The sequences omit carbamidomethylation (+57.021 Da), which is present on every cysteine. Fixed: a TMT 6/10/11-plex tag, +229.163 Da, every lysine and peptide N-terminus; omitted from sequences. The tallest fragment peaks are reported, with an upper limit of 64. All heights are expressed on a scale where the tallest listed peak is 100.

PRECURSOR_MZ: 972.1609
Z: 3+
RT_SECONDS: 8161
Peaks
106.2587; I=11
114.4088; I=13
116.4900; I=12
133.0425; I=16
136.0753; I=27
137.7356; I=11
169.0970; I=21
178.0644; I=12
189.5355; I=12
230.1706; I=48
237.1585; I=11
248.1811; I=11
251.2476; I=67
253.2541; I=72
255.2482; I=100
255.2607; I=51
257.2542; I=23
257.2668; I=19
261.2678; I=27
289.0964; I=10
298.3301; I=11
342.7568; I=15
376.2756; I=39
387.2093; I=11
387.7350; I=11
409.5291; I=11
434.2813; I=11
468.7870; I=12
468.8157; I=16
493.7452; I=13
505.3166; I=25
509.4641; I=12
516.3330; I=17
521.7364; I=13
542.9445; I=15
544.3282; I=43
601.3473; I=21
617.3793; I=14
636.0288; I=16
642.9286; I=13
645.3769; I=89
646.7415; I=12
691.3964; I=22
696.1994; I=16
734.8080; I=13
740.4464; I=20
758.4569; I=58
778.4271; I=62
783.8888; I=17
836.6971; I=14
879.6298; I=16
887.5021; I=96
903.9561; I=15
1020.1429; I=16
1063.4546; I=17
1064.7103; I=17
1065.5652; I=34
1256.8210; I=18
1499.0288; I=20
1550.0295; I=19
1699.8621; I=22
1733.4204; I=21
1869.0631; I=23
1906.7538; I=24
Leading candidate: GASVTLECQYSANPAATSVSWEK
Match probability: 90%
Mods: only the fixed ones | Chemical formula: C121[13C]8H202N30[15N]2O42S | Calculated mass: 2913.4584 Da | Share of listed intensity explained: 38% | Bonds covered: 9 of 22 | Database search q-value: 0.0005 | Residues whose order the peaks leave open: G1-V4, C8-A16, T17-V19
Assignments:
immonium C(cam) 133.0425
immonium Y 136.0753
tag ion 230.1706
y1 376.2756
y2 505.3166
a4 516.3330
b4 544.3282
a5 617.3793
b5 645.3769
y3 691.3964
b6-H2O 740.4464
b6 758.4569
y4 778.4271
b7 887.5021
y7 1065.5652

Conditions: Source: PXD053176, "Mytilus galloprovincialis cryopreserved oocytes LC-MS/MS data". Derived from Mytilus galloprovincialis. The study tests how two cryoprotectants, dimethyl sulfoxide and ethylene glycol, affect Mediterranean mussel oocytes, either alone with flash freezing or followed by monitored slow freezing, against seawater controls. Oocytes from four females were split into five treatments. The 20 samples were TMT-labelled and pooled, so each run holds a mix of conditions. Sample conditions: material: oocytes; multiplexed conditions: seawater control, DMSO 1.5 M, ethylene glycol 1.5 M, each cryoprotectant with flash freezing or monitored slow freezing; fraction: 4. Peptides were generated by digestion with trypsin. The mass spectrometer used for acquisition was LTQ Orbitrap Elite.